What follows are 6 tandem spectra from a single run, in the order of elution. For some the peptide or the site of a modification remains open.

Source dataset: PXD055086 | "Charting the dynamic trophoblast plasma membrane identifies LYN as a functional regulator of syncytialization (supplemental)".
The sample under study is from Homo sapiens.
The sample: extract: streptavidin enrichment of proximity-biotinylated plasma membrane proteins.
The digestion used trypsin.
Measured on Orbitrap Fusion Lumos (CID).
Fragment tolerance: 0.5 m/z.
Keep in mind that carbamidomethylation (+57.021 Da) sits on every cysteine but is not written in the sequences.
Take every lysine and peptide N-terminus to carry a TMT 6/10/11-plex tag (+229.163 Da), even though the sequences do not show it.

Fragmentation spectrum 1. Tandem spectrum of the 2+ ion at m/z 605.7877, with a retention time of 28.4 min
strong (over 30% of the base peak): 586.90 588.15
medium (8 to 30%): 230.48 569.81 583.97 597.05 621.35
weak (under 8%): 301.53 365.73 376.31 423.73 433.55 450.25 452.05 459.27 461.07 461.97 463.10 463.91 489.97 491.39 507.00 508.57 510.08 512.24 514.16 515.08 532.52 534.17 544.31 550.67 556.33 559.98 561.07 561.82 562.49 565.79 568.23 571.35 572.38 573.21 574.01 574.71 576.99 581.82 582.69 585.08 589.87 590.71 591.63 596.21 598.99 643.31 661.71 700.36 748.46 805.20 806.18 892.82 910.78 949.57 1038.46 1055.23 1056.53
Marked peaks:
562.49  a3
597.05  prec-H2O(2+)
621.35  y7
748.46  b5
949.57  b8
Peptide call: ACEGTGSGSR (confidence 0.90)

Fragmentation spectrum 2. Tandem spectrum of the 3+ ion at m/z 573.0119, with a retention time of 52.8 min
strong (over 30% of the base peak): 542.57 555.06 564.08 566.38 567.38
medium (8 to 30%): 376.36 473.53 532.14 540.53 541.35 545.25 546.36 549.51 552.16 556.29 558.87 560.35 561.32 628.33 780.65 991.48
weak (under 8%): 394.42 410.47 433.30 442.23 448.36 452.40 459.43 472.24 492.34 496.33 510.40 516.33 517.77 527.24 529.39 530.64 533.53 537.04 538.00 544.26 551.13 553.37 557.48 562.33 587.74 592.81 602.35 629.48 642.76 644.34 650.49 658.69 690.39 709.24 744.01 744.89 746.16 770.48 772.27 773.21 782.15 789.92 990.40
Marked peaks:
376.36  y1
433.30  y2
473.53  b3
566.38  y8(2+)
Peptide call: DGALLVAVCRGK (confidence 0.50) or KAEGTPNQGK (confidence 0.20) or none of these (confidence 0.30)
Different peptides fit this precursor.

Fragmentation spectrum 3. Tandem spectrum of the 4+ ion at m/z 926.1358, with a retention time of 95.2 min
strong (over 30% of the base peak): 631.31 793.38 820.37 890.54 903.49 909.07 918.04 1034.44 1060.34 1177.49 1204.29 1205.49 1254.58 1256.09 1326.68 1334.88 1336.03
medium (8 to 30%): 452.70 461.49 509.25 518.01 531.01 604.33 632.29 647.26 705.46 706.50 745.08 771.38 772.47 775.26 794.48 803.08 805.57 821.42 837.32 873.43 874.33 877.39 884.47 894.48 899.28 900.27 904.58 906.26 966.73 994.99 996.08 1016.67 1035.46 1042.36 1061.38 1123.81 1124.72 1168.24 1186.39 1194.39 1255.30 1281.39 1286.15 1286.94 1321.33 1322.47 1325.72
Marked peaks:
604.33  b4
705.46  b5
771.38  y6
772.47  y6 isotope
820.37  b6
821.42  b6 isotope
873.43  y14(2+)
966.73  y15(2+)
994.99  y16(2+)
1034.44  b8
1035.46  b8 isotope
1042.36  y8-H2O
1060.34  y8
1061.38  y8 isotope
1123.81  y18(2+)
1194.39  b9
1204.29  y19(2+)
1254.58  y20(2+)
1286.15  b20(2+)
1321.33  b21(2+)
1334.88  y21(2+)
Peptide call: GTSETDTICTCEEGWHCTSEACESCVLHR (confidence 0.99)

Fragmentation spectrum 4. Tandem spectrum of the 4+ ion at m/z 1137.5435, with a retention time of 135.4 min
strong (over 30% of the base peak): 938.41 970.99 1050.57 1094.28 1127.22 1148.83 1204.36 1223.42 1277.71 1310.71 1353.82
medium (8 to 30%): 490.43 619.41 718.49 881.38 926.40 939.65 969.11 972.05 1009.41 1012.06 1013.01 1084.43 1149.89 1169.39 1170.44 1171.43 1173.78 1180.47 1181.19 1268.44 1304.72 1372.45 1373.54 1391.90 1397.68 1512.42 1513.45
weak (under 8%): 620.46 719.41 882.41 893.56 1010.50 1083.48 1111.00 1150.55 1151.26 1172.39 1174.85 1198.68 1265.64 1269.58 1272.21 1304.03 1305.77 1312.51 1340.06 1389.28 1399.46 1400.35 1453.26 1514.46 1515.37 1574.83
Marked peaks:
490.43  y3
619.41  y4
620.46  y4 isotope
718.49  y5
719.41  y5 isotope
881.38  y6
882.41  y6 isotope
926.40  b19(3+)
938.41  y7
969.11  b20(3+)
970.99  b12(2+)
1009.41  y8 or y16(2+)
1012.06  b21(3+)
1050.57  b22(3+) or y24(3+)
1084.43  b14(2+)
1148.83  b15(2+)
1169.39  y9
1180.47  b25(3+)
1181.19  y27(3+)
1265.64  b17(2+)
1268.44  y10
1269.58  y10 isotope
1372.45  b31(3+)
1397.68  b9
1399.46  y11
1400.35  y11 isotope
1512.42  b10
1513.45  b10 isotope
1574.83  b22(2+)
Peptide call: ETCNCLYNIDAKPEEPHFVQEDMVCAGYVEGGK (confidence 0.99)

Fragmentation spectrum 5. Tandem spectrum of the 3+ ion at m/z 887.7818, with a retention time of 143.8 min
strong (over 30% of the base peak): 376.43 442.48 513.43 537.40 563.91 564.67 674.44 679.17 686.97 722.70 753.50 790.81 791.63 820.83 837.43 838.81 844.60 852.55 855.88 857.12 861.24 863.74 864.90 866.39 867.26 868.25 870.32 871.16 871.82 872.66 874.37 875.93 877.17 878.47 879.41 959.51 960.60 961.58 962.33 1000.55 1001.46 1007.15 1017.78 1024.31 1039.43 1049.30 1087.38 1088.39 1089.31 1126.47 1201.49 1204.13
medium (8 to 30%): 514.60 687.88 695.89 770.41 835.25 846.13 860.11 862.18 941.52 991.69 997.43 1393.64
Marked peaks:
513.43  b3
514.60  b3 isotope
537.40  y4
674.44  y5
686.97  y11(2+)
695.89  b10(2+)
770.41  b5
837.43  y6
997.43  b7
1000.55  y7
1001.46  y7 isotope
1087.38  y8
1088.39  y8 isotope
Peptide call: LVAPCLNEYTAISYYHSQFR (confidence 0.99)

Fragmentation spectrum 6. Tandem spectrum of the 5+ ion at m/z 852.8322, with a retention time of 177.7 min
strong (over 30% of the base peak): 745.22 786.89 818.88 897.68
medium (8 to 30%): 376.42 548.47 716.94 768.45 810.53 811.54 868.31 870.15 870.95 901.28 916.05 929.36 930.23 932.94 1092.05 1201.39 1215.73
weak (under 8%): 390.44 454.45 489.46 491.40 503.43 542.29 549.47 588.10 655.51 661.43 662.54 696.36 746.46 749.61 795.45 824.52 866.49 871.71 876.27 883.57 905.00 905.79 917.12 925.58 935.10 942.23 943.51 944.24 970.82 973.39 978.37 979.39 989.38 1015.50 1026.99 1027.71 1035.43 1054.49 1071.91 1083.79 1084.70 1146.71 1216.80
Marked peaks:
376.42  y1
491.40  y2
542.29  b3
548.47  y3
549.47  y3 isotope
655.51  b4
661.43  y4
662.54  y4 isotope
745.22  y11(2+)
768.45  b5
786.89  b12(2+)
818.88  y12(2+)
824.52  y5
868.31  y13(2+)
883.57  b6
916.05  b14(2+)
932.94  y14(2+)
1215.73  y19(2+)
Peptide call: AQILLDCGEDNICVPDLQLEVFGEQNHVYLGDK (confidence 0.99)